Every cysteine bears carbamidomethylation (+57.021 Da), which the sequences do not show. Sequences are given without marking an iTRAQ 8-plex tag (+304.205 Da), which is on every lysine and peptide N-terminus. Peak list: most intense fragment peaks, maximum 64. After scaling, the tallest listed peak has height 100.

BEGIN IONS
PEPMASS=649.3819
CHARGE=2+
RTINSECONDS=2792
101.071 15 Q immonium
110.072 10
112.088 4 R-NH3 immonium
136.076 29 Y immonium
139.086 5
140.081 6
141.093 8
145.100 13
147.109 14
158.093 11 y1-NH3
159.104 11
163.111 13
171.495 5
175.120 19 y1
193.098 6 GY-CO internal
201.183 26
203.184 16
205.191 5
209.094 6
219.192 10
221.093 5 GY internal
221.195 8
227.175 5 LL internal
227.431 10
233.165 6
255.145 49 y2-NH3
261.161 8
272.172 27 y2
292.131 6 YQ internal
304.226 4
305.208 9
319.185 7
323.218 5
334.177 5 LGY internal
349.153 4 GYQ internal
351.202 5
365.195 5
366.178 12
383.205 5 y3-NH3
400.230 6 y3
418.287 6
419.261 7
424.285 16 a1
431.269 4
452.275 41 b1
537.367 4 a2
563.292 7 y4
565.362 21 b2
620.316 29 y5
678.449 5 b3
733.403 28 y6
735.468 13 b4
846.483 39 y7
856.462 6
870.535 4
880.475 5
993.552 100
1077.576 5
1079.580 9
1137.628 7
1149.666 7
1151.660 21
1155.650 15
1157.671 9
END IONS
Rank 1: FLLGYQPR
Estimated confidence: near certain, 99%
PTMs: only the fixed ones
Calculated mass: 1296.7497 Da
Share of listed intensity explained: 48%
Bond coverage: 7 of 7
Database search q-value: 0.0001
Precursor neutral mass: 1296.749 Da

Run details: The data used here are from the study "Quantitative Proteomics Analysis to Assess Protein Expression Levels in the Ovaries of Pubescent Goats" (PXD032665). Organism: Capra hircus. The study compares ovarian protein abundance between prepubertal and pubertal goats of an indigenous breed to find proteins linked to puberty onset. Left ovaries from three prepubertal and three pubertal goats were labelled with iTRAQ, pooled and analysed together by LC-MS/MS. Recorded for this sample: strain: Anhui white goat; material: ovary; itraq mix: prepubertal and pubertal ovaries. Protease: trypsin. The instrument used was Q Exactive HF.